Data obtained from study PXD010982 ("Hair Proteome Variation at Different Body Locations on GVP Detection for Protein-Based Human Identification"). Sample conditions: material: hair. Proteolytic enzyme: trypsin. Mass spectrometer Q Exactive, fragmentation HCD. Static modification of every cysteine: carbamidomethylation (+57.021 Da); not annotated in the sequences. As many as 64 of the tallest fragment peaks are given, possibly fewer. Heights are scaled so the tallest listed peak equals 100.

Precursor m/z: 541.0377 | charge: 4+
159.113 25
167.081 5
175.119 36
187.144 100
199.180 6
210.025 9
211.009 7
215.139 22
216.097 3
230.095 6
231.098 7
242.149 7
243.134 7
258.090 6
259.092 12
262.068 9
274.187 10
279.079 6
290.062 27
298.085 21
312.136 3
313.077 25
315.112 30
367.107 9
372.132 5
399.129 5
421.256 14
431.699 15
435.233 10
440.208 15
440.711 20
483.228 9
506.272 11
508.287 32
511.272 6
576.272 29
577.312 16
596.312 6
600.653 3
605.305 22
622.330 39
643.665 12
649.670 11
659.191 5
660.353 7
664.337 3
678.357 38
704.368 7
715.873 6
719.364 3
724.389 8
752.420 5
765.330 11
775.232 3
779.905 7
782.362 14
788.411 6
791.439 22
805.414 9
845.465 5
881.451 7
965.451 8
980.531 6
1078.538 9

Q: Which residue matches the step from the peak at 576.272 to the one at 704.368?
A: The interval measures 128.096 and matches lysine (K), residue mass 128.095.

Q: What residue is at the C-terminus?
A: Arginine, symbol R.

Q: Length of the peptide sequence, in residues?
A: Length: 18 residues.

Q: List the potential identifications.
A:
1. TIEELQQKILCTKSENAR [confident, 99%]

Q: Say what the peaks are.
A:
175.119  y1
576.272  y5
704.368  y6
805.414  y7
965.451  y8
483.228  y8^2
1078.538  y9
596.312  y10^2
660.353  y11^2
724.389  y12^2
788.411  y13^2
649.670  y16^3
215.139  b2
715.873  y12-NH3^2
779.905  y13-NH3^2
187.144  a2

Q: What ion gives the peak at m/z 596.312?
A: The ion observed at m/z 596.312 is y10^2. It represents the last 10 residues (ILCTKSENAR), charge 2+.

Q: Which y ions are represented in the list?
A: y1, y5, y6, y7, y8, y9, y10, y11, y12, y13 and y16.

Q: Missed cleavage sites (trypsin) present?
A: 2 skipped, after K8 and K13.

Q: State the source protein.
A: Keratin, type I cuticular Ha1 (KRT31, Q15323), residues 109 to 126.